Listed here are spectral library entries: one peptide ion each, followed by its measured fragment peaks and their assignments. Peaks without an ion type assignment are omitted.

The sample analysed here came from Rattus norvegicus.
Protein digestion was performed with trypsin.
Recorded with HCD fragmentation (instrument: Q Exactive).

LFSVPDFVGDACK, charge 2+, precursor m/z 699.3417
- 147.113 | 3 y1,
- 185.092 | 2 internal-PD-CO,
- 213.086 | 10 internal-PD,
- 217.098 | 3 internal-FS-H2O,
- 233.164 | 44 a2,
- 235.107 | 4 internal-FS,
- 250.122 | 3 y2,
- 261.159 | 35 b2,
- 321.157 | 6 y3,
- 330.180 | 58 b3-H2O,
- 348.191 | 24 b3,
- 360.154 | 15 internal-PDF,
- 431.229 | 5 internal-FSVP,
- 436.184 | 5 y4,
- 459.221 | 5 internal-VPDF,
- 476.213 | 9 y9 2+,
- 493.206 | 22 y5,
- 592.275 | 14 y6,
- 631.269 | 13 internal-PDFVGD,
- 739.343 | 20 y7,
- 854.369 | 8 y8,
- 933.412 | 5 y9-H2O,
- 951.422 | 100 y9,
- 1137.523 | 19 y11
Reliability: firm